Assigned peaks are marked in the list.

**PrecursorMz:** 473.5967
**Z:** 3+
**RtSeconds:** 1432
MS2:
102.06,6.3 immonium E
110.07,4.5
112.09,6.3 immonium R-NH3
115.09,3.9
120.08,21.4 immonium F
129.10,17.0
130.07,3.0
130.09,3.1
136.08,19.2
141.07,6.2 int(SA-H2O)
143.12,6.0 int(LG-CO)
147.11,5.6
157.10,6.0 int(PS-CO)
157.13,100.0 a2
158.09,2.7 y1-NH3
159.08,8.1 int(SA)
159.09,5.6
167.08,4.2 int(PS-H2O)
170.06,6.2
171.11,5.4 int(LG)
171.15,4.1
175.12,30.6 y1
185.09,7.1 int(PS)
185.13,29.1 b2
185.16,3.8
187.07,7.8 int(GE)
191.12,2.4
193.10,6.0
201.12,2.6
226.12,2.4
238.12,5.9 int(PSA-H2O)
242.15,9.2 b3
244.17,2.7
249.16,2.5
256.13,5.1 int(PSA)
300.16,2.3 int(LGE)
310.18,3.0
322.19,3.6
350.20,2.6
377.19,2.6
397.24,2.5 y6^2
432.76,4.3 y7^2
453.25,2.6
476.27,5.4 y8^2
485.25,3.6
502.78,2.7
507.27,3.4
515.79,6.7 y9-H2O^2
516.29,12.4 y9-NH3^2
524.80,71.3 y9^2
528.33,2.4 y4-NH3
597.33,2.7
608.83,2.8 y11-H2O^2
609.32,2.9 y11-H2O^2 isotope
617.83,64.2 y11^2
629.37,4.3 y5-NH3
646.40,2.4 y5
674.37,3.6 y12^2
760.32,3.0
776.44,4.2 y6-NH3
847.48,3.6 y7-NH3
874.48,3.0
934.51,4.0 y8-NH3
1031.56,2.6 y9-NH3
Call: ALGEPSAFTTLRR (0.99)
Monoisotopic mass: 1417.7678 Da
Precursor error: +0.4 ppm
Intensity explained: 79%
Backbone bonds with an ion: 9 of 12
Protein: ATP phosphoribosyltransferase (hisG, B6EJ87)
Taxon: Aliivibrio salmonicida
Stretches of unproven order: T9-R12

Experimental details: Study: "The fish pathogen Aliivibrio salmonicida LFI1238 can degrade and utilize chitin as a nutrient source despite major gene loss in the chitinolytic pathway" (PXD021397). The sample was taken from Aliivibrio salmonicida LFI1238. Sample details: strain: LFI1238; medium: minimal medium with 1% beta-chitin as sole carbon source; time: mid-exponential phase. Proteolysis: trypsin. Spectra were recorded on Q Exactive using HCD fragmentation.